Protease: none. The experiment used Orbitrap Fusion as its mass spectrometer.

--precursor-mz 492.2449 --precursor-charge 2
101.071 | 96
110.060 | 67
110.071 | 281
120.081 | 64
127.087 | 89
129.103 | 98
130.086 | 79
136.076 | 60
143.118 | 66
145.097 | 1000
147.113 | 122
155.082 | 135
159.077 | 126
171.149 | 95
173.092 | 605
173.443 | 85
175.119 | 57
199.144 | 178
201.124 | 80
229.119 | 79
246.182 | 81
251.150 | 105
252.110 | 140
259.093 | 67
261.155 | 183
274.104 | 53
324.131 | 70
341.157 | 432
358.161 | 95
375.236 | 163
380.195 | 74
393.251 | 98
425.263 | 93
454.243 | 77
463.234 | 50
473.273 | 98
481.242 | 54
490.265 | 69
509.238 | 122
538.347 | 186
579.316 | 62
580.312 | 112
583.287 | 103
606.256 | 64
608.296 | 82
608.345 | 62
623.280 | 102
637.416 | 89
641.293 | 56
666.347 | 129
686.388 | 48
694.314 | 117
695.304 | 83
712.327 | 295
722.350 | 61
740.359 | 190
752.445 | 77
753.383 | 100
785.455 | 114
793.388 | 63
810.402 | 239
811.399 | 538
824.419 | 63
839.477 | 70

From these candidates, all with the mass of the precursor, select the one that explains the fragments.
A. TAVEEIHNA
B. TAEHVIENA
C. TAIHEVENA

A, sequence TAVEEIHNA. The matched b and y ions number 6 for A, 2 for B and 2 for C.

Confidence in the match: 99%
Peaks accounted for:
ion	m/z
y_3+	341.157
y_4+	454.243
y_5+	583.287
y_6+	712.327
y_7+	811.399
b_2+	173.092
y_3-NH3+	324.131
y_6-H2O+	694.314
y_6-NH3+	695.304
y_7-H2O+	793.388
b_2-H2O+	155.082
a_2+	145.097
internal VE-CO	201.124
internal VE	229.119
internal IH	251.150
internal HN	252.110
internal EE	259.093
internal VEE	358.161
internal EIH	380.195
internal EEIH	509.238
imm(H)	110.071